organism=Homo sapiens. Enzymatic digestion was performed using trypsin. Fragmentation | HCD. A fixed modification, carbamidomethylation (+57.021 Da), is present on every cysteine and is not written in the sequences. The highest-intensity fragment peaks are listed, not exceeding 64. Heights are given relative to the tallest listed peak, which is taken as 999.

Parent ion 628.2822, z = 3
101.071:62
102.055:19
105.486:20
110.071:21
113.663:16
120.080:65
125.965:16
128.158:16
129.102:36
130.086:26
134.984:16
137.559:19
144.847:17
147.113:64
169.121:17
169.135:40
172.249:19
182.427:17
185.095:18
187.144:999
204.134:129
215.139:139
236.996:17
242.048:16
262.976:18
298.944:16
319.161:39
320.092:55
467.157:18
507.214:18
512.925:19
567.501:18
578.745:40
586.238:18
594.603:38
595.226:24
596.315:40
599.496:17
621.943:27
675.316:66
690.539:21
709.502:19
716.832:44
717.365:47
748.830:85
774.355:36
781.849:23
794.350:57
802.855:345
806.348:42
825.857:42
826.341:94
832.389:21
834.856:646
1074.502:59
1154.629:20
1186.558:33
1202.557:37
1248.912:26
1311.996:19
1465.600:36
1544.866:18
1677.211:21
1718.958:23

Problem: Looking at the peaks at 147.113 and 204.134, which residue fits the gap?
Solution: Peak-to-peak difference 57.021; matches glycine (G), residue mass 57.021.

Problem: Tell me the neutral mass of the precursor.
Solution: Evaluating 3 × (m/z − 1.00728) gives 1881.825 Da.

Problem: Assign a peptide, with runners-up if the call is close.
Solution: TIGDM[+15.9949]FQNQDRNQDGK
Probability correct: 99%

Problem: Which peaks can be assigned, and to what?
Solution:
187.144,a_2
834.856,y_14^2
802.855,y_14-CH4SO^2
215.139,b_2
204.134,y_2
826.341,y_14-NH3^2
748.830,y_12^2
675.316,y_11^2
120.080,immonium F
147.113,y_1
101.071,immonium Q
1074.502,y_9
320.092,internal-GDM[+15.9949]
717.365,y_6
716.832,y_12-CH4SO^2
825.857,y_14-H2O^2
806.348,y_13^2
319.161,y_3
594.603,y_15^3
1202.557,y_10
129.102,y_1-H2O
130.086,y_1-NH3
832.389,y_7
467.157,internal-GDM[+15.9949]F